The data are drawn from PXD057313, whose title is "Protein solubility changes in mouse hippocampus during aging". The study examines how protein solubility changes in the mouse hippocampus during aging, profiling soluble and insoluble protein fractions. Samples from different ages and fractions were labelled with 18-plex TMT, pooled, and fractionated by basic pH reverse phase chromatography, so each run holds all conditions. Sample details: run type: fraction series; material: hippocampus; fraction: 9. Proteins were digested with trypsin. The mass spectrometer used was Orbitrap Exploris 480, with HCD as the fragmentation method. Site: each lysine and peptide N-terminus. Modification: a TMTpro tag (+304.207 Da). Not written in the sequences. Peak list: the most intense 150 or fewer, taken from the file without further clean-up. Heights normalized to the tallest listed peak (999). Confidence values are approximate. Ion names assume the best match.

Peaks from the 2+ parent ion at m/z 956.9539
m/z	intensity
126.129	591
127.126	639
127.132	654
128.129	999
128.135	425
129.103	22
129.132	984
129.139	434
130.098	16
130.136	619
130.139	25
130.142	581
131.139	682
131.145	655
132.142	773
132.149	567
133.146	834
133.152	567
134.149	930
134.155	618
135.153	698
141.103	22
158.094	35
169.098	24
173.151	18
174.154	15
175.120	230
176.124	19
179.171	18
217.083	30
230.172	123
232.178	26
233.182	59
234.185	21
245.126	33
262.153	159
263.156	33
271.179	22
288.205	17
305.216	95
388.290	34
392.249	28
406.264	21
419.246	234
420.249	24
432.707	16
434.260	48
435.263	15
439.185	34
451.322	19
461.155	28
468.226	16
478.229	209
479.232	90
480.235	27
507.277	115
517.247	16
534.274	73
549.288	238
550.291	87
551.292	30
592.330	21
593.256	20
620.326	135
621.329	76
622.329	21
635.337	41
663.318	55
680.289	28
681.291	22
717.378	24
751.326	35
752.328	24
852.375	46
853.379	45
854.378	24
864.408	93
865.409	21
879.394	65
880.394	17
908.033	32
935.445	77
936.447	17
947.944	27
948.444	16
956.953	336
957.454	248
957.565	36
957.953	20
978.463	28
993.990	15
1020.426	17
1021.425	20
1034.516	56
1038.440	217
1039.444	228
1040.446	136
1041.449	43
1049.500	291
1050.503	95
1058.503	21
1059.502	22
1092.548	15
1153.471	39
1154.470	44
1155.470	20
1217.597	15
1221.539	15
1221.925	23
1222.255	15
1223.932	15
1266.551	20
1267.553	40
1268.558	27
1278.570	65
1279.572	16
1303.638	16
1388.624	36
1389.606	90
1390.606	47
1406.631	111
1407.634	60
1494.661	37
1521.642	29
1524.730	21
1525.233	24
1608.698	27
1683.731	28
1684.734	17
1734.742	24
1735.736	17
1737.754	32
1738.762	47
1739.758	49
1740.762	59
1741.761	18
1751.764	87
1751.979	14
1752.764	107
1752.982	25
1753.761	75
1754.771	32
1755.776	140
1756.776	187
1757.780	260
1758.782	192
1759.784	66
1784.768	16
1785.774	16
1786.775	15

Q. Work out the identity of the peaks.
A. tag reporter (126.129), tag reporter (127.126), tag reporter (127.132), tag reporter (128.129), tag reporter (128.135), tag reporter (129.132), tag reporter (129.139), tag reporter (130.136), tag reporter (130.139), tag reporter (130.142), tag reporter (131.139), tag reporter (131.145), tag reporter (132.142), tag reporter (132.149), tag reporter (133.146), tag reporter (133.152), tag reporter (134.149), tag reporter (134.155), tag reporter (135.153), y1-NH3 (158.094), y1 (175.120), y1 M+1 (176.124), y2-NH3 (271.179), y2 (288.205), tag ion (305.216), b1 (392.249), y3 (419.246), y3 M+1 (420.249), internal-SEED (461.155), b2 (507.277), y4-NH3 (517.247), y4 (534.274), b3 (635.337), y5 (663.318), b6 (864.408), b6 M+1 (865.409), y7 (879.394), y7 M+1 (880.394), b7 (935.445), b7 M+1 (936.447), prec-H2O++ (947.944), prec-H2O++ M+1 (948.444), prec++ (956.953), prec++ M+1 (957.454), prec++ M+2 (957.953), y8 (978.463), b8 (1034.516), y9 (1049.500), y9 M+1 (1050.503), y11 (1221.539), y12 (1278.570), y12 M+1 (1279.572), y13-H2O (1388.624), y13-NH3 (1389.606), y13-NH3 M+1 (1390.606), y13 (1406.631), y13 M+1 (1407.634), b12 (1494.661)

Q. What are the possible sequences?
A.
#1 SDQGGDAVSEEDMLR | very strong, 99%

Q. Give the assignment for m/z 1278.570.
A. Assignment for m/z 1278.570: y12, i.e. the last 12 residues (GGDAVSEEDMLR), charge 1+.